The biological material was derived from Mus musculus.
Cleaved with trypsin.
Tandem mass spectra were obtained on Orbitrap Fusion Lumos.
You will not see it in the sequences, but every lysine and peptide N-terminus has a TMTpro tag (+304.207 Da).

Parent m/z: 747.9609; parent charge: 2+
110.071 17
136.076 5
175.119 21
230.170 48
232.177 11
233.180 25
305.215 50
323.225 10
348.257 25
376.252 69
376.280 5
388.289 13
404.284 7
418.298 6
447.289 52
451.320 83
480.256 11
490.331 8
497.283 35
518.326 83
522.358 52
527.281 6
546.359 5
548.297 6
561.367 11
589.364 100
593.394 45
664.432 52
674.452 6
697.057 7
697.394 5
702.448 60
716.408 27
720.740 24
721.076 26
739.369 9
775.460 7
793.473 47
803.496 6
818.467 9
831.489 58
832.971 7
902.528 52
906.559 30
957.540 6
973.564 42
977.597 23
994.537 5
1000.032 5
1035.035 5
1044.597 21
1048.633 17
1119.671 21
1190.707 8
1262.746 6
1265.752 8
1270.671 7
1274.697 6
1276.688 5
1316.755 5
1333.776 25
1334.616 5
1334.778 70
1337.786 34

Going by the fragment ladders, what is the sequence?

With a charge of 2+, the precursor at m/z 747.9609 amounts to 1493.907 Da as a neutral molecule.

Starting from water plus a proton (19.018), the y series reads from the C-terminus:
y1 451.320: +432.302 = K(+304.21)
y2 522.358: +71.038 = A
y3 593.394: +71.036 = A
y4 664.432: +71.038 = A
y5 793.473: +129.041 = E
y6 906.559: +113.086 = L/I
y7 977.597: +71.038 = A
y8 1048.633: +71.036 = A
y9 1119.671: +71.038 = A
Between the last y ion and the whole peptide (MH+): 375.24 = A with the terminal +304.21

b series, N-terminal end first, starting from the mass of a proton (1.007):
b1 376.252: +375.245 = A with the terminal +304.21
b2 447.289: +71.037 = A
b3 518.326: +71.037 = A
b4 589.364: +71.038 = A
b5 702.448: +113.084 = L/I
b6 831.489: +129.041 = E
b7 902.528: +71.039 = A
b8 973.564: +71.036 = A
b9 1044.597: +71.033 = A
Remainder from the last b ion to MH+ minus water: 432.31 = K(+304.21)

The match is the peptide AAAAIEAAAK. Its calculated mass is 1493.906 Da. These steps cannot tell L from I.

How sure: confident
Fragment ions: 451.320: y1; 522.358: y2; 593.394: y3; 664.432: y4; 793.473: y5; 906.559: y6; 977.597: y7; 1048.633: y8; 1119.671: y9; 376.252: b1; 447.289: b2; 518.326: b3; 589.364: b4; 702.448: b5; 831.489: b6; 902.528: b7; 973.564: b8; 1044.597: b9; 775.460: y5-H2O; 348.257: a1; 490.331: a3; 561.367: a4; 674.452: a5; 803.496: a6; 305.215: tag ion